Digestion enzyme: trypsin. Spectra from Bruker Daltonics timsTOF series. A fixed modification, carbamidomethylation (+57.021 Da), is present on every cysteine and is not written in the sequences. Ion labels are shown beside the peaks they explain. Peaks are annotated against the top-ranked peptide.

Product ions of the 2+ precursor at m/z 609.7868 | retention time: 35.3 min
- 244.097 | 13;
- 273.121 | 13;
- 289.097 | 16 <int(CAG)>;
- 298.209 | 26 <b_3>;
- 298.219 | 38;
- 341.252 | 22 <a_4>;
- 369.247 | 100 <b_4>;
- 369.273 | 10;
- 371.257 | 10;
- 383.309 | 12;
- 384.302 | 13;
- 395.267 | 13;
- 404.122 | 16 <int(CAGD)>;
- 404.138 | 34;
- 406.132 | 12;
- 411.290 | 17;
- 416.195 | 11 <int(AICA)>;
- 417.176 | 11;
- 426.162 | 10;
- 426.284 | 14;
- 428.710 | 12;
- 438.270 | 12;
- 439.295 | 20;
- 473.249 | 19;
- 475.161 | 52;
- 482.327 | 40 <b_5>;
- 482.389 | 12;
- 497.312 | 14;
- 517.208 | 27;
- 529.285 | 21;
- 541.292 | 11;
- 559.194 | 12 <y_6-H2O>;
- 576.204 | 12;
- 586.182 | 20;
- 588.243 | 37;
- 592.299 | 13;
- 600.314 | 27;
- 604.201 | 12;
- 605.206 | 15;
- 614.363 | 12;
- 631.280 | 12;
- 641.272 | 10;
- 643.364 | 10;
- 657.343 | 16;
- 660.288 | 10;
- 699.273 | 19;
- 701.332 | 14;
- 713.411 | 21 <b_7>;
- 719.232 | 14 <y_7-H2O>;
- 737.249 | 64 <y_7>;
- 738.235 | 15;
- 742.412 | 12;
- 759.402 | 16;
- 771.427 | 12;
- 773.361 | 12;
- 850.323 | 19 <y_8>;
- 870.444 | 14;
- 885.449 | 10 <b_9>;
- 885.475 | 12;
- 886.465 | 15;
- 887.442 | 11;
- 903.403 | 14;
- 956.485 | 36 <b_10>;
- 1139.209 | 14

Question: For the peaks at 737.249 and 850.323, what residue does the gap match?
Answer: The separation is 113.074, consistent with leucine or isoleucine (L/I) at residue mass 113.084.

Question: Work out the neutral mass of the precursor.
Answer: Taking the proton mass 1.00728 off the m/z and then multiplying by 2 gives 1217.559 Da.

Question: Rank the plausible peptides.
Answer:
- ALLAICAGDAED (confidence 0.99)

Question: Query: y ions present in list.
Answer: y7 and y8.